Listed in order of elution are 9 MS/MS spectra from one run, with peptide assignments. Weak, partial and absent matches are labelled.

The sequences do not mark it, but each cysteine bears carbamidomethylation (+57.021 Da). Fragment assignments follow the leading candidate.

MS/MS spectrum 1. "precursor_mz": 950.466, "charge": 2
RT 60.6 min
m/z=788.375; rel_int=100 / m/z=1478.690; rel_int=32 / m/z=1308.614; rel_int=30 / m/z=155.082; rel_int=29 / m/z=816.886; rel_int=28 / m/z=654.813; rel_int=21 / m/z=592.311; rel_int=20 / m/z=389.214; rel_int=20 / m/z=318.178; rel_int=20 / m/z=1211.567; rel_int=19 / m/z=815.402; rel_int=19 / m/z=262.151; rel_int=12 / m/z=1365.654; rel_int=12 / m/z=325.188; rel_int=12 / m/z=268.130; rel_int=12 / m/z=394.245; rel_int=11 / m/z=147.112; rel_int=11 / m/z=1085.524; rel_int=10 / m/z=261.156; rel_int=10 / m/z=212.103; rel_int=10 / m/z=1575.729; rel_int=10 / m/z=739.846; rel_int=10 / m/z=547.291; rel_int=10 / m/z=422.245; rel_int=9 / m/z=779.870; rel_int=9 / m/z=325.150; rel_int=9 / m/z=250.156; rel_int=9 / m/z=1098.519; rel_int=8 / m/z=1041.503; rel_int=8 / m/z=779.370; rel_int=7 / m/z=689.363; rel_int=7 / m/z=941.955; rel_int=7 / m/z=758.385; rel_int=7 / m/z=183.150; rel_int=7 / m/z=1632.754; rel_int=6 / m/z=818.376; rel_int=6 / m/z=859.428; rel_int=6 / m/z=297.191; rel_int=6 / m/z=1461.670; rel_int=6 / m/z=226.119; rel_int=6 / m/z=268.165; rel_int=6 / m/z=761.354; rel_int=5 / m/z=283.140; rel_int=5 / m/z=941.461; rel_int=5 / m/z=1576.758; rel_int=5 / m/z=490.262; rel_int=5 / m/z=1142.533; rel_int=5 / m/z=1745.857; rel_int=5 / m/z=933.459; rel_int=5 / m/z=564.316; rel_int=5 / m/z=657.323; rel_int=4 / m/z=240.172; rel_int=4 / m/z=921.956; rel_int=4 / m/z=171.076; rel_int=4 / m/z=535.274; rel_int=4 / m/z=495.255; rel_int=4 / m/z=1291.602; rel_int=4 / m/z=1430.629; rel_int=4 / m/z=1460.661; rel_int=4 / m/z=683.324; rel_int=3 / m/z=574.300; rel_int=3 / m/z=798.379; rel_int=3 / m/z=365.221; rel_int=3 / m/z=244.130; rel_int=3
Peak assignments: 147.112 y1 | 261.156 y2 | 318.178 y3 | 389.214 y4 | 490.262 y5 | 547.291 y6 | 758.385 y8 | 815.402 y9 | 1041.503 y11 | 1098.519 y12 | 1211.567 y13 | 1308.614 y14 | 654.813 y14 2+ | 1365.654 y15 | 683.324 y15 2+ | 1478.690 y16 | 739.846 y16 2+ | 1575.729 y17 | 788.375 y17 2+ | 1632.754 y18 | 816.886 y18 2+ | 1745.857 y19 | 921.956 y20 2+ | 155.082 b2 | 268.165 b3 | 325.188 b4 | 422.245 b5 | 592.311 b7 | 689.363 b8 | 859.428 b10 | 1085.524 b12 | 1142.533 b13 | 244.130 y2-NH3 | 798.379 y9-NH3 | 1291.602 y14-NH3 | 1460.661 y16-H2O | 1461.670 y16-NH3 | 779.370 y17-H2O 2+ | 779.870 y17-NH3 2+ | 250.156 b3-H2O | 574.300 b7-H2O | 240.172 a3 | 297.191 a4 | 394.245 a5 | 564.316 a7 | 941.461 precursor-H2O 2+ | 941.955 precursor-NH3 2+ | 171.076 P[Oxidation]G internal | 212.103 PN internal | 268.130 GPP[Oxidation] internal | 325.150 GPP[Oxidation]G internal | 365.221 PLGP internal
Possible sequences:
1. GPLGPP[Oxidation]GPP[Oxidation]GPEGPNGTAGNK, 75%

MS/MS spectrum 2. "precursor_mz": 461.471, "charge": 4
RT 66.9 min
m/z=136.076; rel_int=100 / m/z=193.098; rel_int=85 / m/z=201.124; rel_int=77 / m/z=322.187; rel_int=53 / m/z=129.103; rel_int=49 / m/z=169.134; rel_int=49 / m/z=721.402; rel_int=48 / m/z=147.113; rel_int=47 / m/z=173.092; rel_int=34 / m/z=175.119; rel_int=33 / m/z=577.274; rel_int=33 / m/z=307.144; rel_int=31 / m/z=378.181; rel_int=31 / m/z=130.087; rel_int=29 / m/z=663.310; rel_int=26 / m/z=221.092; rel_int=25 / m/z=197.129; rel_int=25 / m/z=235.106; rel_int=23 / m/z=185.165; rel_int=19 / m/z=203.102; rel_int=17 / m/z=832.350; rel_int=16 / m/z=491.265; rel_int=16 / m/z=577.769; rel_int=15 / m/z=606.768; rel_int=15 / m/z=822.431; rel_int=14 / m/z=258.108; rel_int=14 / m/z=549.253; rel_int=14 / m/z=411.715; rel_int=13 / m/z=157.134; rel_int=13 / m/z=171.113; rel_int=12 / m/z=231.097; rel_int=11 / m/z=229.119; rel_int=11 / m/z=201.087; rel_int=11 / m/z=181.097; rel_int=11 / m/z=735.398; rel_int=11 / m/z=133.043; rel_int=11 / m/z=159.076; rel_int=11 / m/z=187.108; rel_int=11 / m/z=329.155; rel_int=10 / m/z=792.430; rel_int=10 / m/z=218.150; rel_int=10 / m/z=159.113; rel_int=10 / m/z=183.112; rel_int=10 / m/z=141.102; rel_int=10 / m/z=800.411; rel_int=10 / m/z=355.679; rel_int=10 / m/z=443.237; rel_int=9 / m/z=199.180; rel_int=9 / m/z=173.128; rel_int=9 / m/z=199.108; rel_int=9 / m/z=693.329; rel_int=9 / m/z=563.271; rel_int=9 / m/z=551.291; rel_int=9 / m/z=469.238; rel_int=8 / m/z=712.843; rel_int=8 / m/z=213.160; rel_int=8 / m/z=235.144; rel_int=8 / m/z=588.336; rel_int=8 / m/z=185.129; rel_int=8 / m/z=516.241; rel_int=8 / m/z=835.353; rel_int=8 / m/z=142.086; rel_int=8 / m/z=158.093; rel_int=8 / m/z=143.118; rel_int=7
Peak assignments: 147.113 y1 | 307.144 y2 | 378.181 y3 | 491.265 y4 | 800.411 y7 | 469.238 y8 2+ | 549.253 y9 2+ | 606.768 y10 2+ | 663.310 y11 2+ | 712.843 y12 2+ | 221.092 b2 | 129.103 y1-H2O | 130.087 y1-NH3 | 193.098 a2 | 322.187 AHI internal | 133.043 imm(C(cam)) | 136.076 imm(Y)
Possible sequences:
1. GYTPVLDCHTAHIACK, 99%
Species: Caenorhabditis elegans; Cleavage: one end was not made by the enzyme

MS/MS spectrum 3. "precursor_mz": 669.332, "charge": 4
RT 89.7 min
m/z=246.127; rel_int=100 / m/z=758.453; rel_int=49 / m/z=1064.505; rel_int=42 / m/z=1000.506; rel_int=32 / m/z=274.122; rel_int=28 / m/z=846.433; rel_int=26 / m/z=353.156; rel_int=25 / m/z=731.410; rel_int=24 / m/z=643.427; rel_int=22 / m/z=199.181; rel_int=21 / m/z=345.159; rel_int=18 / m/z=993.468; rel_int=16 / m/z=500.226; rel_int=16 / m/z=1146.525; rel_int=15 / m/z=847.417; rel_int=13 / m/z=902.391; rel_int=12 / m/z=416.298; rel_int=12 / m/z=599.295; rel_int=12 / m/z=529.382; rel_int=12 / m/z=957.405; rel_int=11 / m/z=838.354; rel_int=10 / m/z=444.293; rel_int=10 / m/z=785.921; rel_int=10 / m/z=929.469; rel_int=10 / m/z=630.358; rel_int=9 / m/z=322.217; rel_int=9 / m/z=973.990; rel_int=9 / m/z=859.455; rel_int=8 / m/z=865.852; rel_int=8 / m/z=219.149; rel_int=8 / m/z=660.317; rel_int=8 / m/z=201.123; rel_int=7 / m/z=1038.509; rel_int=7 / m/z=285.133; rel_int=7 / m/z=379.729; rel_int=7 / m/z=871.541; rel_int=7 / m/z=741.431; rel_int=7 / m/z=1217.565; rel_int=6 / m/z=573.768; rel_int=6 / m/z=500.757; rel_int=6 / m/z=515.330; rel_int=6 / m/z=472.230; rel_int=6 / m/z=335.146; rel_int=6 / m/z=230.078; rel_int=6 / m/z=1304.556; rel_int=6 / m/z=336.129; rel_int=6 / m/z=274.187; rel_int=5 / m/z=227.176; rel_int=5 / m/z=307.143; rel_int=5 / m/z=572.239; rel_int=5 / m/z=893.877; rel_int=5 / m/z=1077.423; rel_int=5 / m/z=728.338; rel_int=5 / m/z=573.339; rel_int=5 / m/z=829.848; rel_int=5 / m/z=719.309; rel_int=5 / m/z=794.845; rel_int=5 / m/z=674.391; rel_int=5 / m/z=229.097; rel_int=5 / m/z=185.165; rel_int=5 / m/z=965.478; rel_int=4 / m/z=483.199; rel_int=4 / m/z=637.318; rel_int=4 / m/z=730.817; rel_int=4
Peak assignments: 416.298 y3 | 529.382 y4 | 643.427 y5 | 322.217 y5 2+ | 758.453 y6 | 379.729 y6 2+ | 871.541 y7 | 785.921 y13 2+ | 859.455 y14 2+ | 973.990 y17 2+ | 1038.509 y18 2+ | 353.156 b3 | 500.226 b4 | 599.295 b5 | 728.338 b6 | 957.405 b9 | 838.354 b15 2+ | 902.391 b16 2+ | 741.431 y6-NH3 | 965.478 y17-NH3 2+ | 335.146 b3-H2O | 336.129 b3-NH3 | 483.199 b4-NH3 | 829.848 b15-NH3 2+ | 893.877 b16-NH3 2+ | 472.230 a4 | 230.078 GGD internal
Possible sequences:
1. TNHFVEGGDFGNREDQIN[Deamidated]NLLRK, 98%
Species: Caenorhabditis elegans

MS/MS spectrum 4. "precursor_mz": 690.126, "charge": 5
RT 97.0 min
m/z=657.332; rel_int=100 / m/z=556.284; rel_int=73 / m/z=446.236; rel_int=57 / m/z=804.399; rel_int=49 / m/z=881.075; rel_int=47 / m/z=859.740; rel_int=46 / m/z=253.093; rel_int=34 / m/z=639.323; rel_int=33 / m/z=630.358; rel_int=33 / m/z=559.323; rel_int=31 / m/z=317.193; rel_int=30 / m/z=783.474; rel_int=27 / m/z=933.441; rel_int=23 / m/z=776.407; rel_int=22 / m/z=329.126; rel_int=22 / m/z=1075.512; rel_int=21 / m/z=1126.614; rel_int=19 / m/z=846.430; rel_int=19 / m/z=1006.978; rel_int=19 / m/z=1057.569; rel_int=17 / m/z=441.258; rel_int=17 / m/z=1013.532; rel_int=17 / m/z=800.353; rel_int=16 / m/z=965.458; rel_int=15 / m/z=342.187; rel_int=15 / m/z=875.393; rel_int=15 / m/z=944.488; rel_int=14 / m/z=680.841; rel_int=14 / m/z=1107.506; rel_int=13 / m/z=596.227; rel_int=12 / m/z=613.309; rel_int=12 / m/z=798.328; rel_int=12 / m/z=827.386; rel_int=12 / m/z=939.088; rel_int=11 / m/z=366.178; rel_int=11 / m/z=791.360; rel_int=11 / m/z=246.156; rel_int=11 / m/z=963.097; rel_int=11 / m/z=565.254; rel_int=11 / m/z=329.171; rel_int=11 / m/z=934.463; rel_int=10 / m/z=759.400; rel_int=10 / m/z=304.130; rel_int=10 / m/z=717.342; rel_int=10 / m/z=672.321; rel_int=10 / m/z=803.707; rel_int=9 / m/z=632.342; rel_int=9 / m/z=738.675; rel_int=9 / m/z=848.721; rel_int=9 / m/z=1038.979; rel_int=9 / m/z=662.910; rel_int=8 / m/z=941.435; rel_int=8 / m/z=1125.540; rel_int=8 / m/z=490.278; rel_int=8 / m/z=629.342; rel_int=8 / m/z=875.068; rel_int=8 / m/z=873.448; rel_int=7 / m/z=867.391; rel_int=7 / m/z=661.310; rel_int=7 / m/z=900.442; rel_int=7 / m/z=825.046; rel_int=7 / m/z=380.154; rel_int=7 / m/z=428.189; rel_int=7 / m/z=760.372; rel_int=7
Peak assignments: 246.156 y2 | 317.193 y3 | 446.236 y4 | 559.323 y5 | 630.358 y6 | 759.400 y7 | 846.430 y8 | 965.458 y17 2+ | 1038.979 y18 2+ | 1107.506 y19 2+ | 738.675 y19 3+ | 825.046 y21 3+ | 848.721 y22 3+ | 881.075 y23 3+ | 342.187 b3 | 441.258 b4 | 556.284 b5 | 657.332 b6 | 329.171 b6 2+ | 804.399 b7 | 867.391 b15 2+ | 800.353 b20 3+ | 939.088 b24 3+ | 1006.978 y18-CH4SO 2+ | 1075.512 y19-CH4SO 2+ | 639.323 b6-H2O | 629.342 a6 | 776.407 a7 | 329.126 PAC internal | 565.254 PACVH internal
Possible sequences:
1. RANVDTFPACVHM[Oxidation]MSNEREHLSSEALEAAR at M+2, 85%
2. RANVDTFPACVHMM[Oxidation]SNEREHLSSEALEAAR at M+2, 10%
Species: Caenorhabditis elegans

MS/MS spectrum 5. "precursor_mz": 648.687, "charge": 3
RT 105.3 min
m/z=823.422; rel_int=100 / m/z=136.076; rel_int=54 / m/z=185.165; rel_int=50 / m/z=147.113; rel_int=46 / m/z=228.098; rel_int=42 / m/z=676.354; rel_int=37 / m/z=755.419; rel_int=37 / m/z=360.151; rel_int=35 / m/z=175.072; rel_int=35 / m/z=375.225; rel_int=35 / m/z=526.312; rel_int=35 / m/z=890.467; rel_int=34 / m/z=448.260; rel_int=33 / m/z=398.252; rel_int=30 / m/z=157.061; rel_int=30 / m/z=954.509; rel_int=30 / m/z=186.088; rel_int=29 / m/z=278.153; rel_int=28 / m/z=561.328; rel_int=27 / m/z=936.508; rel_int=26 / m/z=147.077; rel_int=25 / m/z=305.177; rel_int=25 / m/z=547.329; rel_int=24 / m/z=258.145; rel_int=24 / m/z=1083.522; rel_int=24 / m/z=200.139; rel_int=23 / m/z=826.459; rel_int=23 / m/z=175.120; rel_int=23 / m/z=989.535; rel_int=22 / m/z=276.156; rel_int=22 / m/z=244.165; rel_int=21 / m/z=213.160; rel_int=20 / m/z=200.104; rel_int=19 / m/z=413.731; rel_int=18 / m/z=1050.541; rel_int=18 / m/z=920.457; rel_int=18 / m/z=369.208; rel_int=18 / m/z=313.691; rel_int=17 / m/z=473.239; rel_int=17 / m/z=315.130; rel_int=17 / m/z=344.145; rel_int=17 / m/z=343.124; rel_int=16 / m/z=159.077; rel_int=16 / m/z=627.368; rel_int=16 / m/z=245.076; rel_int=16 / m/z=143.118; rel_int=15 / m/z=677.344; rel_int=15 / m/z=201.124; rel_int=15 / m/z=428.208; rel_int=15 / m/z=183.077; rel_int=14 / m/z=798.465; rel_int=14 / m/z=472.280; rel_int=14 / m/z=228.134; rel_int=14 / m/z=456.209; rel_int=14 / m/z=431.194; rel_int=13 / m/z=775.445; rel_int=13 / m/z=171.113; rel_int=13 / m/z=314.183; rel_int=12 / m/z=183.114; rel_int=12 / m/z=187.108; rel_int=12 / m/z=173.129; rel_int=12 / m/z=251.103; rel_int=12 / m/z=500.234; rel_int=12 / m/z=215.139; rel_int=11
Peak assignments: 147.113 y1 | 278.153 y2 | 448.260 y4 | 547.329 y5 | 775.445 y7 | 890.467 y8 | 989.535 y9 | 398.252 b3 | 526.312 b4 | 314.183 b5 2+ | 755.419 b6 | 826.459 b7 | 413.731 b7 2+ | 954.509 b8 | 305.177 b5-H2O 2+ | 369.208 b6-H2O 2+ | 936.508 b8-H2O | 798.465 a7 | 344.145 VDE internal
Possible sequences:
1. RLQQTQAQVDEVVGIMK at M+1, 99%
Species: Caenorhabditis elegans

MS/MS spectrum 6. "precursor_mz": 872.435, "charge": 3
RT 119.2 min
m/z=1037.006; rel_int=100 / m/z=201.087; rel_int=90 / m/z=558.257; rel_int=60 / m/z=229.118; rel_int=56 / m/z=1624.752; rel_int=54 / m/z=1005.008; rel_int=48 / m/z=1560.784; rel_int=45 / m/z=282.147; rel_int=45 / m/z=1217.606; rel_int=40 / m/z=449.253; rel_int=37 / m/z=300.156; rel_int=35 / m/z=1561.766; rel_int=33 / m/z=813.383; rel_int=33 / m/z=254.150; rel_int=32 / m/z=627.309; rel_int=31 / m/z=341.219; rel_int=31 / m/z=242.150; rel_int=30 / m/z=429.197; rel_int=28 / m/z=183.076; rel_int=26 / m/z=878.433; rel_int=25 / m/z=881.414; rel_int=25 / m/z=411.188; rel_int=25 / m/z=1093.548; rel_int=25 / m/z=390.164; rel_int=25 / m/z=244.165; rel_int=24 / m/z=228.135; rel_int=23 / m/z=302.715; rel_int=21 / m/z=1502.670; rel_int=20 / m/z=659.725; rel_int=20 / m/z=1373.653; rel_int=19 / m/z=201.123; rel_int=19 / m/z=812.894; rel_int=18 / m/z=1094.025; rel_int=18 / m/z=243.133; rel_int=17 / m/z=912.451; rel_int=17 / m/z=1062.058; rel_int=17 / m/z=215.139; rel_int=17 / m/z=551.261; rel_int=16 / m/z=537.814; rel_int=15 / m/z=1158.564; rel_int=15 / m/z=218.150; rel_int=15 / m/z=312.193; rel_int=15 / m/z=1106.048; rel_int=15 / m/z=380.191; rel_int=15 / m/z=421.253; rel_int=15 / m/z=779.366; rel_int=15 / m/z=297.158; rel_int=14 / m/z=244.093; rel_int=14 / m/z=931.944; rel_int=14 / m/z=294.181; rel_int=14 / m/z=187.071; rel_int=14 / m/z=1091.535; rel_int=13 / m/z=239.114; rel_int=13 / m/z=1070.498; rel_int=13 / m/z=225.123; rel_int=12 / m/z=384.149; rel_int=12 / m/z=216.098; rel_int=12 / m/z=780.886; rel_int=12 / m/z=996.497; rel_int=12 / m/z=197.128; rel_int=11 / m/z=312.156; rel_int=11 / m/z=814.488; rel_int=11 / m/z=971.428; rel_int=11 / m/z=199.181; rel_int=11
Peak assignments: 244.165 y2 | 341.219 y3 | 1624.752 y13 | 812.894 y13 2+ | 881.414 y14 2+ | 931.944 y15 2+ | 1037.006 y17 2+ | 1093.548 y18 2+ | 201.087 b2 | 300.156 b3 | 429.197 b4 | 1217.606 y10-H2O | 780.886 y13-CH4SO 2+ | 1005.008 y17-CH4SO 2+ | 183.076 b2-H2O | 282.147 b3-H2O | 411.188 b4-H2O | 294.181 PLT-H2O internal | 312.193 PLT internal | 390.164 PEY internal | 449.253 PLTH internal
Possible sequences:
1. EAVELPLTHPEYYEEM[Oxidation]GIRPPK at M+1, 90%
Species: Caenorhabditis elegans

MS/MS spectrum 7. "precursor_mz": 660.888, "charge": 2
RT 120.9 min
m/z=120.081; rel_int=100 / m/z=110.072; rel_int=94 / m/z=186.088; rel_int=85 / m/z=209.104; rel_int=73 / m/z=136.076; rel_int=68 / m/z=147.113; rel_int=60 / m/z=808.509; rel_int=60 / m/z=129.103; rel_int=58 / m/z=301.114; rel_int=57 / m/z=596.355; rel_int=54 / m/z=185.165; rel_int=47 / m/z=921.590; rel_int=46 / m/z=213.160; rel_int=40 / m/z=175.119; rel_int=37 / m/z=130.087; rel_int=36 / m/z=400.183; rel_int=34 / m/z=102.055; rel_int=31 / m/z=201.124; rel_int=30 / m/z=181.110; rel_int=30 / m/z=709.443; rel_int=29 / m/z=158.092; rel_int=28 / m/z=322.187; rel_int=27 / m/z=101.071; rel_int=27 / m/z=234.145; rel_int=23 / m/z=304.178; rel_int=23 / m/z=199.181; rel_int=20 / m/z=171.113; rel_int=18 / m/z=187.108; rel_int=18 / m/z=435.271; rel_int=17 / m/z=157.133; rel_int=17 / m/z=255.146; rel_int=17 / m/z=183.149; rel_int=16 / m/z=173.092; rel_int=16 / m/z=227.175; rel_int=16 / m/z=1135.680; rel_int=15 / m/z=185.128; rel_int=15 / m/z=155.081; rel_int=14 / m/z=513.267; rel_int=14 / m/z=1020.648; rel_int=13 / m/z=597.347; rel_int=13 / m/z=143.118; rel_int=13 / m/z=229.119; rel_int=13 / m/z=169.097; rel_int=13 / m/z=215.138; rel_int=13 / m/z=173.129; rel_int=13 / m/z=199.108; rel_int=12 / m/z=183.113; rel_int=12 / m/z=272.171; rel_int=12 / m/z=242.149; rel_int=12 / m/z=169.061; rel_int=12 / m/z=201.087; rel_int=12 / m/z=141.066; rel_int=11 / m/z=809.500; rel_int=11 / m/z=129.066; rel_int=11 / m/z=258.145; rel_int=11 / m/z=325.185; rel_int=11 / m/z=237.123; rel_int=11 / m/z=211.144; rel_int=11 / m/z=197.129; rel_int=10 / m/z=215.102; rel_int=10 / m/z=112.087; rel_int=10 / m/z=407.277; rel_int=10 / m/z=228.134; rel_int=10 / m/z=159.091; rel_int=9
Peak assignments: 175.119 y1 | 272.171 y2 | 596.355 y6 | 709.443 y7 | 808.509 y8 | 921.590 y9 | 1020.648 y10 | 1135.680 y11 | 186.088 b2 | 301.114 b3 | 400.183 b4 | 513.267 b5 | 255.146 y2-NH3 | 169.061 b2-NH3 | 158.092 a2 | 228.134 AGV internal | 325.185 PAGV internal | 112.087 imm(R-NH3)
Possible sequences:
1. NADVIVIPAGVPR, 99%
Species: Caenorhabditis elegans; Cleavage: one end was not made by the enzyme

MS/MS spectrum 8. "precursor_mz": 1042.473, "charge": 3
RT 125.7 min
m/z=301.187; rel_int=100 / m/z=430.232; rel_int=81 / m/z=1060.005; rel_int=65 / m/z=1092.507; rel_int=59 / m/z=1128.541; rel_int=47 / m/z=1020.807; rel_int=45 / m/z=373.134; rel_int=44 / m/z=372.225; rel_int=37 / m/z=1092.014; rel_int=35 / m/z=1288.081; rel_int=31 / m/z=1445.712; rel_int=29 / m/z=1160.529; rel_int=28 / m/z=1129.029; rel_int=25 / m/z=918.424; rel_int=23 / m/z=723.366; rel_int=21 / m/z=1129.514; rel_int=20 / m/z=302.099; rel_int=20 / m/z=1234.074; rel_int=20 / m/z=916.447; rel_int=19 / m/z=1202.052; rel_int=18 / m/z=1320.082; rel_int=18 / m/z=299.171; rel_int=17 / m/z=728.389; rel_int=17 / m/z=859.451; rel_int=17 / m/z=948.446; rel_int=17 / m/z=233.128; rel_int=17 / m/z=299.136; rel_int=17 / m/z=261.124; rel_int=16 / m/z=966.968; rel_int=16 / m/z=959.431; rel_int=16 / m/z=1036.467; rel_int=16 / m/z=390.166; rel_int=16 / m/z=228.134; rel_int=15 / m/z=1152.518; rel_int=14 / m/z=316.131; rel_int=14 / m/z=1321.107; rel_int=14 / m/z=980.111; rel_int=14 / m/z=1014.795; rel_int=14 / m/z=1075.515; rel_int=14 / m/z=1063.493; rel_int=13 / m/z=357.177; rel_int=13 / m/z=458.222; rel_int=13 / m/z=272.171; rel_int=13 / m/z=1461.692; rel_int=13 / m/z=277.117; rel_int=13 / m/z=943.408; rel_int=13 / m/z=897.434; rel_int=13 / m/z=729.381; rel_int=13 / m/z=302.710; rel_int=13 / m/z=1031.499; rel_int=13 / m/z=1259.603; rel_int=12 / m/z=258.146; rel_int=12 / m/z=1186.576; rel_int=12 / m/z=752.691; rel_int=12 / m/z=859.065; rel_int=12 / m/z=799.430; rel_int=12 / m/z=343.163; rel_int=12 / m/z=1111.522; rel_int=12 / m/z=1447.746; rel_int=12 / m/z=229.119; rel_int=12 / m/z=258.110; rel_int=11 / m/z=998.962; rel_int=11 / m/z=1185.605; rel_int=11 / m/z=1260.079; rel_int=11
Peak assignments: 859.451 y7 | 430.232 y7 2+ | 1128.541 y10 | 948.446 y16 2+ | 998.962 y17 2+ | 1063.493 y18 2+ | 1092.014 y19 2+ | 1160.529 y20 2+ | 1234.074 y21 2+ | 1320.082 y23 2+ | 980.111 y26 3+ | 258.110 b3 | 373.134 b4 | 1111.522 y10-NH3 | 916.447 y16-CH4SO 2+ | 966.968 y17-CH4SO 2+ | 1060.005 y19-CH4SO 2+ | 1288.081 y23-CH4SO 2+ | 1036.467 precursor-NH3 3+ | 302.099 DAD internal | 357.177 ADLG internal | 1092.507 y19 2+ isotope
Possible sequences:
1. ADADLGDFHGETPYNVM[Oxidation]FGPDICGPTRR at M+1, 70%
2. ADADLGDFHGETP[Oxidation]YNVMFGPDICGPTRR at M+1, 15%
Species: Caenorhabditis elegans

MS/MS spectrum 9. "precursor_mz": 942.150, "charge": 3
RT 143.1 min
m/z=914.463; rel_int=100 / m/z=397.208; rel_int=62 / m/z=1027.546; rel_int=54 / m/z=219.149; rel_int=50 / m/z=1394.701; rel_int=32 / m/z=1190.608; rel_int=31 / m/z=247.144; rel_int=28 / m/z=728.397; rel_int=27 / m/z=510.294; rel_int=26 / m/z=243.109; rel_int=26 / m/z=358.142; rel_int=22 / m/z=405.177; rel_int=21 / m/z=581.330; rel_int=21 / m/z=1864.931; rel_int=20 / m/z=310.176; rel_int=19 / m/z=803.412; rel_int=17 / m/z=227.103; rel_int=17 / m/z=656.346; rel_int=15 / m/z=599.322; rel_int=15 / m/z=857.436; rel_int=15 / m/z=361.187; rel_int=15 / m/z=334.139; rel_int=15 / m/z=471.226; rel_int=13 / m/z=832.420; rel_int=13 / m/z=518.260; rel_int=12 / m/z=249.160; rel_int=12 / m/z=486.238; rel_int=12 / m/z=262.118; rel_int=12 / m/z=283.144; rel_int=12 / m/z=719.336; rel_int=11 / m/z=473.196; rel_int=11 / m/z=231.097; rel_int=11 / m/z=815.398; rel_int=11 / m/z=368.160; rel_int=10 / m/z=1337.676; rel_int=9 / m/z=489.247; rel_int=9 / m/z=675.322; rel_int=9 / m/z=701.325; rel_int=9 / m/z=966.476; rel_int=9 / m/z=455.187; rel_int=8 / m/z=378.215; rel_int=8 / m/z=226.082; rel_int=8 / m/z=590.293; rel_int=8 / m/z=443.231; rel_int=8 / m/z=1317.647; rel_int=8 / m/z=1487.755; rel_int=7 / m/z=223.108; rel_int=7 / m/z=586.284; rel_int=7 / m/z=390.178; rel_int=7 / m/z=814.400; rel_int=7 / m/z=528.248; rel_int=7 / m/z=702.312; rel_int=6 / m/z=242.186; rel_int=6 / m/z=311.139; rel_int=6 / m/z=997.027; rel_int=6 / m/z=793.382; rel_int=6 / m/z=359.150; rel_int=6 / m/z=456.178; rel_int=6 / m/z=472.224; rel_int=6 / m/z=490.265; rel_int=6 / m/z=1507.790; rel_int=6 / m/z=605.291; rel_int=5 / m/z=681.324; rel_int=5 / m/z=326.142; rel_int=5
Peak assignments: 310.176 y2 | 397.208 y3 | 510.294 y4 | 581.330 y5 | 728.397 y6 | 857.436 y7 | 914.463 y8 | 1027.546 y9 | 1190.608 y10 | 1337.676 y11 | 1394.701 y12 | 1507.790 y13 | 1864.931 y16 | 247.144 b2 | 361.187 b3 | 489.247 b4 | 590.293 b5 | 719.336 b6 | 832.420 b7 | 1317.647 b11 | 1487.755 b13 | 472.224 b4-NH3 | 701.325 b6-H2O | 702.312 b6-NH3 | 815.398 b7-NH3 | 219.149 a2 | 227.103 PE internal | 231.097 TE internal | 242.186 IK internal | 243.109 NQ internal | 262.118 FN internal | 283.144 FY-CO internal | 311.139 FY internal | 334.139 GEF internal | 358.142 PEM internal | 368.160 GFY internal | 390.178 FNQ internal | 405.177 GEFA internal | 471.226 PEMI internal | 473.196 NQTE internal | 486.238 KPEM internal | 528.248 PEMIG internal | 675.322 PEMIGF internal
Possible sequences:
1. VFNQTEIKPEMIGFYLGEFAISYK, 99%
Species: Caenorhabditis elegans

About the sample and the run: Organisms in this study: Caenorhabditis elegans and Homo sapiens. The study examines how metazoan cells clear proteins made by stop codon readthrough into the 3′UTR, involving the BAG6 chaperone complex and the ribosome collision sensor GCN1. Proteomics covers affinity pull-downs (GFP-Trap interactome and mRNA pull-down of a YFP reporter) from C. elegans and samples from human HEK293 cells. The digesting enzyme was trypsin. MS2 spectra: HCD, acquired on Q Exactive HF.